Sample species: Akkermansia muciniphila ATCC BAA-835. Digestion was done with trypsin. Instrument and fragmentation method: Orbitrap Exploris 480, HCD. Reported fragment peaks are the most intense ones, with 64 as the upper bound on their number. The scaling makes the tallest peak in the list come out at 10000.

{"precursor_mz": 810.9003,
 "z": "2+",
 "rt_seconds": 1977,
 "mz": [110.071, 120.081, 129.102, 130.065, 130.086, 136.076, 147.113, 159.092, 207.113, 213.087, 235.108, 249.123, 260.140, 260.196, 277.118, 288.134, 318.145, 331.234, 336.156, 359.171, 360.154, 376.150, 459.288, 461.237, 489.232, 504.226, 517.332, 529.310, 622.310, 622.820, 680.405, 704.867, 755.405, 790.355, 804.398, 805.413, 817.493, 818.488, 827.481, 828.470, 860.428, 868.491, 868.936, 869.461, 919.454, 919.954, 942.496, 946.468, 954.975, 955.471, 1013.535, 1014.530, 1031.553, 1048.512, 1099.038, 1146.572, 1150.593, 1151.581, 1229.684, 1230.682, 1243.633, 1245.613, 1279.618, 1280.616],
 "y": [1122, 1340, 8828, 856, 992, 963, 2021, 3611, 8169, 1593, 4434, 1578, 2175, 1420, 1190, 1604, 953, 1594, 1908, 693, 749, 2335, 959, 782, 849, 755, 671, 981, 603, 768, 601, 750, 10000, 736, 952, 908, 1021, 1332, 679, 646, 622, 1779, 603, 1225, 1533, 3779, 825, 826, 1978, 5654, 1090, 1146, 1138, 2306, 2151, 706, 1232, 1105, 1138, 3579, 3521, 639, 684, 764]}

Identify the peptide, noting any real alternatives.
  EFTPDYLPESPIGR (0.99)

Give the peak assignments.
y7 755.41, y11 1243.63, internal PDY 376.15, y8 868.49, a2 249.12, F immonium 120.08, b2 277.12, y9-NH3 1014.53, y9 1031.55, y9-H2O 1013.54, y5 529.31, Y immonium 136.08, internal PDYL 489.23, b3-H2O 360.15, y10 1146.57
Apparently also in the isolation window: SFTWATEAEKEHADFYSVALK [z=3] - y1 147.11, b2 235.11, y2 260.20, y3 331.23, b3 336.16, y5 517.33, y8 942.50, y10 1150.59